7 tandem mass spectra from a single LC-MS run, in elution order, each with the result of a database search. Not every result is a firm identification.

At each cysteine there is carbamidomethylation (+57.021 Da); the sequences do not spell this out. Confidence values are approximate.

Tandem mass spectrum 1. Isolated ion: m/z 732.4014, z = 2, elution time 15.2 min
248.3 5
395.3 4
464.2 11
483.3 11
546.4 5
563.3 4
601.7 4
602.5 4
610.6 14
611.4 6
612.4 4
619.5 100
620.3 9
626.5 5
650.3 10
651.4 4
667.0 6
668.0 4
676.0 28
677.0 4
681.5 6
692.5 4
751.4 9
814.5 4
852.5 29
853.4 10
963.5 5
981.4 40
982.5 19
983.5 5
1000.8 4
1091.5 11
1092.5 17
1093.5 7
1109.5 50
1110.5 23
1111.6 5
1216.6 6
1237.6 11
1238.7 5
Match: ILKQETTSVSETK
How sure: almost certain, 99%
Modified residues: none | Theoretical neutral mass: 1462.7879 Da | Intensity explained: 86% | Backbone bonds with an ion: 10 of 12 | Residues the ladder does not order: S10-E11, T12-K13
What each peak is:
mz,ion
248.3,y2
464.2,y4
483.3,b4
563.3,y5
610.6,y11-18^2
612.4,b5
619.5,y11^2
650.3,y6
651.4,y6 13C
667.0,y12-18^2
676.0,y12^2
751.4,y7
814.5,b7
852.5,y8
853.4,y8 13C
963.5,y9-18
981.4,y9
982.5,y9 13C
1091.5,y10-18
1092.5,y10-17
1093.5,y10-17 13C
1109.5,y10
1110.5,y10 13C
1216.6,b11
1237.6,y11
1238.7,y11 13C

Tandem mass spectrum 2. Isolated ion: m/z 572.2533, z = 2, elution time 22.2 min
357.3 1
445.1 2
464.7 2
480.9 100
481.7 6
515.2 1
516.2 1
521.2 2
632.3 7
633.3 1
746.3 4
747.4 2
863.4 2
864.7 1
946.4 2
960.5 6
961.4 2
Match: EM[Oxidation]ETRSDFL
How sure: about even, 40%
What each peak is:
mz,ion
480.9,y4

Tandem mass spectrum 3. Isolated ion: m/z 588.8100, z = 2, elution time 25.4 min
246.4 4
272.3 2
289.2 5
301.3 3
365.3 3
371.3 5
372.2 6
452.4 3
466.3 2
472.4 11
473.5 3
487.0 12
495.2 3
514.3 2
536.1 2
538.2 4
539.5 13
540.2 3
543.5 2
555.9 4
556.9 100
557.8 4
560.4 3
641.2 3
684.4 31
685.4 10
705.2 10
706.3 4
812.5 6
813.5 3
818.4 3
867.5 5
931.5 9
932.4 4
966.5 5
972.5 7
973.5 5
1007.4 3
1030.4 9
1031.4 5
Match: GM[Oxidation]CKPDLLVK
How sure: almost certain, 99%
Modified residues: oxidation on M2 | Theoretical neutral mass: 1175.6043 Da | Intensity explained: 42% | Backbone bonds with an ion: 8 of 9 | Residues the ladder does not order: P5-D6
What each peak is:
mz,ion
472.4,y4
473.5,y4 13C
487.0,y8^2
560.4,y9^2
684.4,y6
685.4,y6 13C
705.2,b6
706.3,b6 13C
812.5,y7
813.5,y7 13C
818.4,b7
931.5,b8
932.4,b8 13C
972.5,y8
973.5,y8 13C
1030.4,b9
1031.4,b9 13C

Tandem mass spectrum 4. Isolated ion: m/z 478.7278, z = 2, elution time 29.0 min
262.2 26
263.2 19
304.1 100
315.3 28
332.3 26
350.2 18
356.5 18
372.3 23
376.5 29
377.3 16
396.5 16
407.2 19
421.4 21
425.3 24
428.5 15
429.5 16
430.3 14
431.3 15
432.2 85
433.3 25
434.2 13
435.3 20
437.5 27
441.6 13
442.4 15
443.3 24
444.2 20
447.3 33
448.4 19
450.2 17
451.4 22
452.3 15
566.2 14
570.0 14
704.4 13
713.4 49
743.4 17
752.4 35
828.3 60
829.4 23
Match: GFNNVYDK
How sure: highly likely, 85%
Other possibilities: KDFEFDR (less likely, 10%)
Another sequence also explains some of the peaks.
Modified residues: none | Theoretical neutral mass: 955.4399 Da | Intensity explained: 10% | Backbone bonds with an ion: 4 of 7 | Residues the ladder does not order: N3-V5, D7-K8
What each peak is, assuming the first:
mz,ion
262.2,y2
425.3,y3
450.2,y7^2
752.4,y6

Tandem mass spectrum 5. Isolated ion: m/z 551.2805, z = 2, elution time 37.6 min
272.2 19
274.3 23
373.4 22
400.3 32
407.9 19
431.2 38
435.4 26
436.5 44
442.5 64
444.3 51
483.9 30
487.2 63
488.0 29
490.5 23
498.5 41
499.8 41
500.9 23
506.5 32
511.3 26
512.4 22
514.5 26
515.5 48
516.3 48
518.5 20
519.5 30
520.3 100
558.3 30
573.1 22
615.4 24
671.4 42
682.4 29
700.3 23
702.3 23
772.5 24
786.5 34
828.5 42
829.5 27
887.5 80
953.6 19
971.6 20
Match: SDIDIASPQR
How sure: almost certain, 99%
Modified residues: none | Theoretical neutral mass: 1100.5462 Da | Intensity explained: 21% | Backbone bonds with an ion: 5 of 9 | Residues the ladder does not order: S1-I3, P8-R10
What each peak is:
mz,ion
400.3,y3
431.2,b4
487.2,y4
558.3,y5
615.4,b6
671.4,y6
702.3,b7
786.5,y7

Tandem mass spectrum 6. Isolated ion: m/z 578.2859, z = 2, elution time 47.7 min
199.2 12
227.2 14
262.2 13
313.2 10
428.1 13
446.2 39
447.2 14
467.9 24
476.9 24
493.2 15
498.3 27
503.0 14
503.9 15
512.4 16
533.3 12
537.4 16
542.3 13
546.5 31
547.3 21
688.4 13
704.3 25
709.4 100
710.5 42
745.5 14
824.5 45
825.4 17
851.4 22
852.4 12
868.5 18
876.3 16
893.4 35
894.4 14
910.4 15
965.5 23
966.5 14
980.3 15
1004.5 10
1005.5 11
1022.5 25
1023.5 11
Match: SSSSPTSAYLR
How sure: highly likely, 85%
Modified residues: none | Theoretical neutral mass: 1154.5568 Da | Intensity explained: 17% | Backbone bonds with an ion: 3 of 10 | Residues the ladder does not order: S4-P5, T6-Y9, L10-R11
What each peak is:
mz,ion
262.2,b3
428.1,b5-18
446.2,b5
447.2,b5 13C
710.5,y6
868.5,b9

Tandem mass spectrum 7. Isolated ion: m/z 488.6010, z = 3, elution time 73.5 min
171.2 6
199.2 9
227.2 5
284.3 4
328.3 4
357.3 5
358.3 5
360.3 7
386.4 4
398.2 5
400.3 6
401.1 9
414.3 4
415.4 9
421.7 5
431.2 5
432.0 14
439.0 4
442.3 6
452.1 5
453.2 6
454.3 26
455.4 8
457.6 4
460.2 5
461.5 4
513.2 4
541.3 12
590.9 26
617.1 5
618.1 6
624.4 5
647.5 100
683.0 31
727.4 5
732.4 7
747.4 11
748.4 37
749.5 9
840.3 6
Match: VALVDPYHDPPLK
How sure: highly likely, 90%
Modified residues: none | Theoretical neutral mass: 1462.7820 Da | Intensity explained: 53% | Backbone bonds with an ion: 6 of 12 | Residues the ladder does not order: D5-D9, P11-K13
What each peak is:
mz,ion
171.2,b2
284.3,b3
357.3,y3
432.0,y11^3
454.3,y4
455.4,y4 13C
541.3,y9^2
590.9,y10^2
647.5,y11^2
683.0,y12^2

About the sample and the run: The sample under study is from Arabidopsis thaliana. Recorded for this sample: strain: Col-0; material: whole seedlings; genotype: overexpression of GFP-ΔMRF7 (lacking DUF593); treatment: GFP-Trap pull-down; time: 2 weeks; medium: half-strength MS agar; extract: GFP-Trap co-immunoprecipitate, in-gel trypsin digest. Protease used: trypsin. Spectra were recorded on LTQ Orbitrap Velos using CID fragmentation. Fragment masses are of low resolution, good to about 0.5 m/z.